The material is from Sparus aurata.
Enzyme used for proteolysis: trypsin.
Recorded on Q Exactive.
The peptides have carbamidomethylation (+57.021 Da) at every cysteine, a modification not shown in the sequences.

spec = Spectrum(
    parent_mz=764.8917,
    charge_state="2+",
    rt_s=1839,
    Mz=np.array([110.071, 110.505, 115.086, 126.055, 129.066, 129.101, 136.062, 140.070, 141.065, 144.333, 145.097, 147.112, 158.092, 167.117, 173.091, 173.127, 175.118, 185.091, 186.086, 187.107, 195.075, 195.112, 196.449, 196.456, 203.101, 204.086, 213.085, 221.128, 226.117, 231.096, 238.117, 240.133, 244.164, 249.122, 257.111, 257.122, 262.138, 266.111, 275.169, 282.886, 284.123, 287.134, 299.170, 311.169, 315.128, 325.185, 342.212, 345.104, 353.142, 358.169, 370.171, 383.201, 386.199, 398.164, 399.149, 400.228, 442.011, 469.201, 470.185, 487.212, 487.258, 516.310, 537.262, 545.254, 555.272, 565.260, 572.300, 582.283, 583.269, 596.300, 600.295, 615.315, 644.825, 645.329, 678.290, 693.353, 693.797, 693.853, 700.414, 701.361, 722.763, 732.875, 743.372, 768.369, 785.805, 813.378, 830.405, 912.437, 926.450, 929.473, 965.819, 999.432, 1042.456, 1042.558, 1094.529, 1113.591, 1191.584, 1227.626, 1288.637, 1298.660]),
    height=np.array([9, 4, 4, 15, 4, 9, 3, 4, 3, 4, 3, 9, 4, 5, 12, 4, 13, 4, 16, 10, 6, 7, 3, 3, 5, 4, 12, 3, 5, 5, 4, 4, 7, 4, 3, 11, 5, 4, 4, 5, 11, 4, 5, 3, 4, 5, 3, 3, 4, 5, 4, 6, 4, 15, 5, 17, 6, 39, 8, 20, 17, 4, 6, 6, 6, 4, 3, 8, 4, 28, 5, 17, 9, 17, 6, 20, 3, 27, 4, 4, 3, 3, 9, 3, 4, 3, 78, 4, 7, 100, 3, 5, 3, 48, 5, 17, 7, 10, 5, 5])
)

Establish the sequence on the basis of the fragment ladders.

Given a precursor m/z of 764.8917 and a charge of 2+, the neutral mass equals 1527.769 Da.

y series read C-terminus first; origin at water plus a proton (19.018):
y1 175.118: +156.100 = R
y3 400.228: +225.110 = maybe P + Q; order not shown
y4 487.258: +87.030 = S
y5 615.315: +128.057 = Q
y6 743.372: +128.057 = Q
y7 830.405: +87.033 = S
y8 929.473: +99.068 = V
y9 1042.558: +113.085 = L/I
y10 1113.591: +71.033 = A
y11 1227.626: +114.035 = N
y12 1298.660: +71.034 = A
Final y -> MH+: 230.12 = maybe M + V; order not shown

b ladder (N-terminus first), start = proton (1.007):
b2 231.096: +230.089 = maybe E + T; order not shown
b(n) 487.212: +256.116 = maybe Q + Q
b(n) 600.295: +113.083 = L/I

Reading, N- to C-terminus: <230.089>ANALVSQQS<225.110>R (unresolved stretches are given as masses). L = Leu or Ile.

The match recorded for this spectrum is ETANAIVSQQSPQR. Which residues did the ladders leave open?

Gap 230.089 -> ET (230.090)
Gap 225.110 -> PQ (225.111)
Whole peptide: calculated 1527.764 Da, measured 1527.769.

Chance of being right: 99%
Interpreted peaks:
145.097 → internal TA-CO
158.092 → y1-NH3
173.091 → internal TA
175.118 → y1
185.091 → internal SP
186.086 → internal AN
187.107 → internal VS
203.101 → a2
213.085 → b2-H2O
226.117 → internal PQ
231.096 → b2
257.122 → internal QQ
284.123 → b3-H2O
287.134 → internal TAN
299.170 → internal NAI
358.169 → internal TANA
383.201 → y3-NH3
398.164 → b4-H2O
399.149 → b4-NH3
400.228 → y3
469.201 → b5-H2O
470.185 → b5-NH3
487.212 → b5
487.258 → y4
572.300 → a6
582.283 → b6-H2O
583.269 → b6-NH3
600.295 → b6
615.315 → y5
743.372 → y6
813.378 → y7-NH3
830.405 → y7
929.473 → y8
1042.558 → y9
1113.591 → y10
1227.626 → y11
1298.660 → y12